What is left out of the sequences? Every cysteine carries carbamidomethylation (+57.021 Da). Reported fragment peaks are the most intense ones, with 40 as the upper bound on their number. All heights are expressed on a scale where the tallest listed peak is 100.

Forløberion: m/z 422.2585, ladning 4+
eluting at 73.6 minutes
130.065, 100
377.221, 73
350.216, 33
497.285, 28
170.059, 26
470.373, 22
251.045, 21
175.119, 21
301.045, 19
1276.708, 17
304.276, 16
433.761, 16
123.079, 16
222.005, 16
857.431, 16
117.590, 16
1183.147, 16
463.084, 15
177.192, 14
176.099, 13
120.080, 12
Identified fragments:
  120.08 immonium F
  175.12 y1
  350.22 b3
  377.22 y6^2
  433.76 y7^2
  497.29 b4
First choice: LHVFPILLPPLRDR 0.90
Calculated mass: 1685.0141 Da | Error: -5.4 ppm | Matched intensity: 35% | Bonds covered: 5 of 13 | Protein: Nif-specific regulatory protein NifA (nifA, A0A0K2GIZ6) | Location: 359-372 | Species: Nitrospira moscoviensis

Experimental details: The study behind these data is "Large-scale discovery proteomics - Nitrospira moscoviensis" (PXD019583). Sample organism: Nitrospira moscoviensis. Recorded for this sample: run type: fraction series; strain: M-1; genome: NZ_CP011801.1; material: cells; medium: NOB mineral salts medium with nitrite; setting: membrane bioreactor, steady state; extract: soluble protein fraction, high pH reversed-phase fractionated; fraction: high pH fraction 8. The proteins had been digested by trypsin. Instrument | Q Exactive.